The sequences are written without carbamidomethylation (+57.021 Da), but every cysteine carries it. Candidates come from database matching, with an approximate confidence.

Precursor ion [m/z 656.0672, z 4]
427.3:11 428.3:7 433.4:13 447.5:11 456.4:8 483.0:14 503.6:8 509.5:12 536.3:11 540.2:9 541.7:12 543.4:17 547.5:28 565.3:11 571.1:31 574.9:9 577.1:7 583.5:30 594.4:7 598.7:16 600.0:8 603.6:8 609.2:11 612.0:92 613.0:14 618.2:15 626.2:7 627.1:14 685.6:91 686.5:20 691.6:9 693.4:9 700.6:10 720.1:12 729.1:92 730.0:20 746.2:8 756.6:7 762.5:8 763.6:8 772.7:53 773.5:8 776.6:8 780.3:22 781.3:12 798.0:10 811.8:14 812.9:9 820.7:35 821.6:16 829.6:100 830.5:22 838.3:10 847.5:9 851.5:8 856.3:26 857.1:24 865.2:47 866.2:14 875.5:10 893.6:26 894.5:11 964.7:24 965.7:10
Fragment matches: y11 2+ 612.0; y12 2+ 685.6; y14 2+ 772.7; y15 2+ 829.6; y16 2+ 865.2; y16 3+ 577.1; b6 693.4; b7 780.3; b8 893.6; b8 2+ 447.5; b9 964.7; b9 2+ 483.0; b12 2+ 627.1; b13 2+ 700.6; b7-H2O 762.5; b8-H2O 875.5; b11 2+ or y10 2+ 583.5; y13 2+ or b14 2+ 729.1; b7 iso1 781.3; b8 iso1 894.5; b9 iso1 965.7
Peptide call: VIHIN(deam)DSLANSSFGYSDNHISTTK
P(correct): 90%
Mods: deamidation on N5
Theoretical neutral mass: 2620.2405 Da
Backbone bonds with an ion: 7 of 23
From protein: Phospholipid-transporting ATPase DRS2 (DRS2, P39524)
Position in protein: 184-207
Species: Saccharomyces cerevisiae
Order taken from the database: V1-D6, G14-K24

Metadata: Source organism: Saccharomyces cerevisiae. Cryogenic lysis, DSSO crosslinking, GFP-Trap pull-down with stringent urea washes, on-bead reduction, alkylation and trypsin digestion, desalting; nanoLC C18 reversed-phase on LTQ-Orbitrap Velos Pro, positive mode, DDA top-20 CID. Experimental condition: material: cells; treatment: DSSO crosslinking 2.5 mM; extract: GFP-Trap pull-down. Proteins were subjected to digestion with trypsin. The spectra come from LTQ Orbitrap Velos, and fragmentation was by CID. Low-resolution MS/MS; allow 0.5 m/z on fragment masses.